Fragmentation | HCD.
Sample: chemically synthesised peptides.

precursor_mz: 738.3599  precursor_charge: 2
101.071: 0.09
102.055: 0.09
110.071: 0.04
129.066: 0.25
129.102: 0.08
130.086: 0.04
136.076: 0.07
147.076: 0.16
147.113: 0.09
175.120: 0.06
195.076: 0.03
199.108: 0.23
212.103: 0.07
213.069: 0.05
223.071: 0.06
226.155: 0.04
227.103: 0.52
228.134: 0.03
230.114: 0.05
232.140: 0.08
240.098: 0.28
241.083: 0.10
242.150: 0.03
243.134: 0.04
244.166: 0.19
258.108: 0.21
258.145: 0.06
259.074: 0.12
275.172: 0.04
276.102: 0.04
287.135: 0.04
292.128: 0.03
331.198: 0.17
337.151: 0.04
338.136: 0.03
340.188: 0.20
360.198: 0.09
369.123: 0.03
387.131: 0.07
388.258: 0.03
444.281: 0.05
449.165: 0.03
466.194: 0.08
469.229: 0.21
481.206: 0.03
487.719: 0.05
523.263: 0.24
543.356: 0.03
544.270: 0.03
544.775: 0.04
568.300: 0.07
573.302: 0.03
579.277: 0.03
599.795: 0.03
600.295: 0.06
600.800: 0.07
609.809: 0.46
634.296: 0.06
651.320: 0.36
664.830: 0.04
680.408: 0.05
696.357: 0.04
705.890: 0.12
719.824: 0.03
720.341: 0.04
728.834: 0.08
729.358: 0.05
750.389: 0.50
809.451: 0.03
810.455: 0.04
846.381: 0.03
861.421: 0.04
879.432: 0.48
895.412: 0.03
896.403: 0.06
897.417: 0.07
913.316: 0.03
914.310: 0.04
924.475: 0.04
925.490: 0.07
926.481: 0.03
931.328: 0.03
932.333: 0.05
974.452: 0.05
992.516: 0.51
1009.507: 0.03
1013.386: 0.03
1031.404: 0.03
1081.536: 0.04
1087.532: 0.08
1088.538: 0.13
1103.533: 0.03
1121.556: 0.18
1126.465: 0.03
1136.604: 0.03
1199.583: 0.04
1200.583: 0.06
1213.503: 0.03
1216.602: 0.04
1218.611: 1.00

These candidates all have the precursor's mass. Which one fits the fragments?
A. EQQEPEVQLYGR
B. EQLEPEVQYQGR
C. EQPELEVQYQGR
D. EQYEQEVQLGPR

Candidate C. Matching b and y ions: 6 for A, 10 for B, 12 for C and 4 for D.

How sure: 0.99
Annotated peaks: 101.071 is imm(Q), 102.055 is a1, 136.076 is imm(Y), 175.120 is y1, 199.108 is PE-CO internal, 227.103 is PE internal, 228.134 is VQ internal, 230.114 is a2, 232.140 is y2, 240.098 is b2-H2O, 241.083 is b2-NH3, 243.134 is EL internal, 258.108 is b2, 292.128 is QY internal, 337.151 is b3-H2O, 338.136 is b3-NH3, 340.188 is PEL internal, 360.198 is y3, 466.194 is b4-H2O, 469.229 is PELE internal, 523.263 is y4, 568.300 is PELEV internal, 579.277 is b5-H2O, 600.800 is y10-H2O++, 609.809 is y10++, 634.296 is y5-NH3, 651.320 is y5, 664.830 is y11-H2O++, 696.357 is PELEVQ internal, 729.358 is parent-H2O++, 750.389 is y6, 861.421 is y7-H2O, 879.432 is y7, 992.516 is y8, 1121.556 is y9, 1218.611 is y10